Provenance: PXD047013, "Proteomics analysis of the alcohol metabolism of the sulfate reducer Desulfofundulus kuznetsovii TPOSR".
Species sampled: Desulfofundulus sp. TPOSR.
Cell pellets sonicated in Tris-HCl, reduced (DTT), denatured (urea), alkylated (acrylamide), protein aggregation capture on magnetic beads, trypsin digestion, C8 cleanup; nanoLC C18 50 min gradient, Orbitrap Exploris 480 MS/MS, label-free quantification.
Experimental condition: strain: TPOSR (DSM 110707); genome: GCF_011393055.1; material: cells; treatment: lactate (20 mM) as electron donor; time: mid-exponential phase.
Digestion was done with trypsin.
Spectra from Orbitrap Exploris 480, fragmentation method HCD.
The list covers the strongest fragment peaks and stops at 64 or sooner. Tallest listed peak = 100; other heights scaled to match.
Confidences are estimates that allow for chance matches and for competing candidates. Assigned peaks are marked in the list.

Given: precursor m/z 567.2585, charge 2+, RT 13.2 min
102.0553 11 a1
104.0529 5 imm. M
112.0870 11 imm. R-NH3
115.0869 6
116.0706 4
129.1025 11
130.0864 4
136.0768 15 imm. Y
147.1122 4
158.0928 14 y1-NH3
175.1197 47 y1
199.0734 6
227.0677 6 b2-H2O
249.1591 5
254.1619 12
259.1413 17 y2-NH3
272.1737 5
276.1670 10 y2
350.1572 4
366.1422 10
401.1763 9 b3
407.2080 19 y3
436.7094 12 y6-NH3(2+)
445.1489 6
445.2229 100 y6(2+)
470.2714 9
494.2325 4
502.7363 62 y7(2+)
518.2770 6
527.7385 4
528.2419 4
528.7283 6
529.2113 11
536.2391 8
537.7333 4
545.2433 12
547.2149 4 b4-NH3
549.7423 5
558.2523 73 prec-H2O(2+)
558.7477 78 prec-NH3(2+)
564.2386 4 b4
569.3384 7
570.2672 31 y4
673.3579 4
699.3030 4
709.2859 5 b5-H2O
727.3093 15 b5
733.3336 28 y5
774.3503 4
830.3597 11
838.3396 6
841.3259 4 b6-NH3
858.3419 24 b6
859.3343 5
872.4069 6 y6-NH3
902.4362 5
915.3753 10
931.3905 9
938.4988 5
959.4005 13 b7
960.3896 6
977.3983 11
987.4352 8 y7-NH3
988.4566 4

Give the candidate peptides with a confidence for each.
EDRYYMTR (prob. 0.99)

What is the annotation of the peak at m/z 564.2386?
The peak at m/z 564.2386 belongs to b4, i.e. the first 4 residues (EDRY), charge 1+.